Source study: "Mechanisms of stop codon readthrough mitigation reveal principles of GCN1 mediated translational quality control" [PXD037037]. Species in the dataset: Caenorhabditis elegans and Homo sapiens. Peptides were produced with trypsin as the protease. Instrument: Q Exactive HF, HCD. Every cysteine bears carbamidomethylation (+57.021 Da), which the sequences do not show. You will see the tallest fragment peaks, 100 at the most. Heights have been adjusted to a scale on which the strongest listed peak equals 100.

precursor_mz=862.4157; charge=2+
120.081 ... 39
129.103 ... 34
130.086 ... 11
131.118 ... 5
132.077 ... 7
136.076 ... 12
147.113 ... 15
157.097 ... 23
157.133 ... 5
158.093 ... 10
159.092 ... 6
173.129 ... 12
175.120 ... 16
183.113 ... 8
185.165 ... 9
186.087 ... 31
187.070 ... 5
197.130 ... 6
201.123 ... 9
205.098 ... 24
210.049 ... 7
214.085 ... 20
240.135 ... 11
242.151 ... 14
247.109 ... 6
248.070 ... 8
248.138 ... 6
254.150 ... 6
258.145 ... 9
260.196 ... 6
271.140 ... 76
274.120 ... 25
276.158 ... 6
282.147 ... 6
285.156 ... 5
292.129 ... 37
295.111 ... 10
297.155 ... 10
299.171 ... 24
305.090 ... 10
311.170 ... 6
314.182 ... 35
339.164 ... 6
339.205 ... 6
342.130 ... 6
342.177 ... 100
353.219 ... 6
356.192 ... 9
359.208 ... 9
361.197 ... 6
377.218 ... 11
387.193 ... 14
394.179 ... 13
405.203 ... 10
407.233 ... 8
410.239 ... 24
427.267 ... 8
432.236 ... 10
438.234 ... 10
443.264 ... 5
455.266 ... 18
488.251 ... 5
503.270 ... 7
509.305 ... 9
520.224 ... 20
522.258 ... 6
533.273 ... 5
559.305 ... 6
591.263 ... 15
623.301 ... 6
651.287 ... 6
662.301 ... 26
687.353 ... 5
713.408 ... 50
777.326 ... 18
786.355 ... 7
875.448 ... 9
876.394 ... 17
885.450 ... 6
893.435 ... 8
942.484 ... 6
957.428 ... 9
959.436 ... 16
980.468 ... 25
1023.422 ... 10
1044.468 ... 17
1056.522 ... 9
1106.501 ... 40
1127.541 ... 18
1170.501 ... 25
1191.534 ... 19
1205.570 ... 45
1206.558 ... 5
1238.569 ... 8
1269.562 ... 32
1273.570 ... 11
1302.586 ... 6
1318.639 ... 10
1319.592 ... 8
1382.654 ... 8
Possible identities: {"GVNAIVFM[+15.9949]VDAADEEK": "99%"}
PTMs: oxidation on M8; Molecular formula: C74H118N18O27S; Cleavages seen: 14 of 15; Source protein: ADP-ribosylation factor-like protein 8B (arl-8, G5EDC6); Residues: 88-103; Observed mass: 1722.817 Da
Labelled peaks:
147.113  y1
276.158  y2
405.203  y3
520.224  y4
591.263  y5
662.301  y6
777.326  y7
876.394  y8
1023.422  y9
1170.501  y10
1269.562  y11
1382.654  y12
157.097  b2
271.140  b3
342.177  b4
455.266  b5
130.086  y1-17
258.145  y2-18
959.436  y9-64
1106.501  y10-64
1205.570  y11-64
438.234  b5-17
129.103  a2
314.182  a4
427.267  a5
285.156  internal-VNA
299.171  internal-NAI
394.179  internal-VFM[+15.9949]
120.081  imm F